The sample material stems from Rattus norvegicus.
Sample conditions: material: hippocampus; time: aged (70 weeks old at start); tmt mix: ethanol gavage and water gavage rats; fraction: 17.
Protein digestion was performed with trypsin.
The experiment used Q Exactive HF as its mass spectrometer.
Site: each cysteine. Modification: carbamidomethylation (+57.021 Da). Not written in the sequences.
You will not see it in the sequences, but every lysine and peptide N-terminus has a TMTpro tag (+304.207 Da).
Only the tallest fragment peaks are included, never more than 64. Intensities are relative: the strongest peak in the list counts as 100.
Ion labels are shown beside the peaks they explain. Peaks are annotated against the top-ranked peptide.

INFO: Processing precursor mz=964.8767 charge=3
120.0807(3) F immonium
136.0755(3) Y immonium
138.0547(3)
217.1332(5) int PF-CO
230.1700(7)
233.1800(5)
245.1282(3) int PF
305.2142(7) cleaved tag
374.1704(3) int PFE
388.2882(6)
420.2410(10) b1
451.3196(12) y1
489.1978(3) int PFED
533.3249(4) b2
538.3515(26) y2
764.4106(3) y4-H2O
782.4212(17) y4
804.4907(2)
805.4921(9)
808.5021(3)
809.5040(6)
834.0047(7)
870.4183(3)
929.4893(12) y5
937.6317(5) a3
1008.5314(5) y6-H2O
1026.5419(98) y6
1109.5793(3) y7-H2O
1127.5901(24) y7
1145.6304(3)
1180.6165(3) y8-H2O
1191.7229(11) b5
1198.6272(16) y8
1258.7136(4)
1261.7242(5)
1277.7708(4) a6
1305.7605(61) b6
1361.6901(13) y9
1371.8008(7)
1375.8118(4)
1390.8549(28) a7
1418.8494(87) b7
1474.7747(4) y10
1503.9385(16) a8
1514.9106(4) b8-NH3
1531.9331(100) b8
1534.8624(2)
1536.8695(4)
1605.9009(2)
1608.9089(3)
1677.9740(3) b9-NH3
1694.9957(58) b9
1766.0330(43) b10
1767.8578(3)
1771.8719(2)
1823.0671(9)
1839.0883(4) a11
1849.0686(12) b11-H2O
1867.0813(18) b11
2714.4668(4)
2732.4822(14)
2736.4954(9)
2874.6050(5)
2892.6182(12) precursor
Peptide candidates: {"DLKPENLLYATPFEDSK": "very high, 99%"}
Modifications: only the fixed ones
Calculated monoisotopic mass: 2891.6102 Da
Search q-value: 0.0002
Order not shown by the fragments: K3-E5, E14-D15